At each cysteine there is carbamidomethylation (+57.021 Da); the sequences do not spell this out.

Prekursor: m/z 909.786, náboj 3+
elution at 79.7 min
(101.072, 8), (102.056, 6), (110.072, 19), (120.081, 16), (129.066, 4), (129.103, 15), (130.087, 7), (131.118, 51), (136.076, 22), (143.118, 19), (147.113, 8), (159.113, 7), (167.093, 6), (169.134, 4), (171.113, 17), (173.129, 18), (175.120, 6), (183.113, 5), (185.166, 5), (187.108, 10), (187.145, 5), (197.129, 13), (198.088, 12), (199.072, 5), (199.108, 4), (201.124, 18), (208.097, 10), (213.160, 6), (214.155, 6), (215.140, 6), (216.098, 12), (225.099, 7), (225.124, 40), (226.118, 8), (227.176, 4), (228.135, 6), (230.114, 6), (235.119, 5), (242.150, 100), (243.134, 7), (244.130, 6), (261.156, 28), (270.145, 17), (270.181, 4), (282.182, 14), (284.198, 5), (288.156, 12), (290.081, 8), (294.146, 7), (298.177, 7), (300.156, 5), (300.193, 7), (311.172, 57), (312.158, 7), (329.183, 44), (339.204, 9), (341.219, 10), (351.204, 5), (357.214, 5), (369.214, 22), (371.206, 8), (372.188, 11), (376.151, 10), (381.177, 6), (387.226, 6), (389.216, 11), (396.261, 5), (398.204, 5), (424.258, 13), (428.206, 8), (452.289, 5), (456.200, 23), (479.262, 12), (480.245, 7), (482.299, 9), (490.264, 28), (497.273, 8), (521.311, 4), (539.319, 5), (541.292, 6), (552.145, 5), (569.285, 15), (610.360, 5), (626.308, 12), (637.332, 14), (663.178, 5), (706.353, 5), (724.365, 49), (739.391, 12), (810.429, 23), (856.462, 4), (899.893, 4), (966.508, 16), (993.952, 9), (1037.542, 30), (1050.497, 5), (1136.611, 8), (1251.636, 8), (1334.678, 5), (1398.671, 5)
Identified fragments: immonium Q (101.072), immonium E (102.056), immonium F (120.081), y1-H2O (129.103), y1-NH3 (130.087), int. LG-CO (143.118), y1 (147.113), int. SV-CO (159.113), int. LG (171.113), int. SI-CO (173.129), int. SI-H2O (183.113), int. VL-CO (185.166), int. SV (187.108), int. QS-H2O (198.088), int. SI (201.124), int. VL (213.160), a2 (214.155), int. LE-CO (215.140), int. QS (216.098), b2-NH3 (225.124), int. TQ (230.114), b2 (242.150), int. LE (243.134), y2-NH3 (244.130), y2 (261.156), int. SIS-H2O (270.145), int. VLG (270.181), int. ISV-H2O (282.182), int. LGL (284.198), int. SIS (288.156), int. EC (290.081), int. GLE (300.156), int. ISV (300.193), b3-H2O (311.172), b3-NH3 (312.158), b3 (329.183), int. SVLG (357.214), y3-H2O (371.206), y3-NH3 (372.188), int. SISV (387.226), y3 (389.216), b4-H2O (424.258), y4 (490.264), int. CEM[+15.9949]D (552.145), b6-H2O (610.360), y5 (637.332), y6-H2O (706.353), y6 (724.365), y14-H2O++ (899.893), y7 (966.508), y16++ (993.952), y8 (1037.542), y17++ (1050.497), y9 (1136.611), y10 (1251.636), y11-CH4SO (1334.678), y11 (1398.671)
Proposed peptide: IQSISVLGLECEM[+15.9949]DVAK[+114.0429]SFTQNK
Confidence in the match: confident, 99%
Calculated monoisotopic mass: 2726.3255 Da
Explained intensity: 66%
Bonds covered: 15 of 22
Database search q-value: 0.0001
Order not shown by the fragments: I1-Q2, I4-V6, G8-E12

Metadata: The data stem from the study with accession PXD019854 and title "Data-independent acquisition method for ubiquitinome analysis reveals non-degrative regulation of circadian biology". The biological material was derived from Homo sapiens. Experimental condition: strain: U2OS; material: cells; treatment: MG132 (proteasome inhibitor); dose: 10 µM; time: 4 h; medium: DMEM with 10% fetal bovine serum; extract: diGly (K-ε-GG) antibody enrichment; fraction: pool P1. Digestion was done with trypsin. The spectra come from Q Exactive, and fragmentation was by HCD.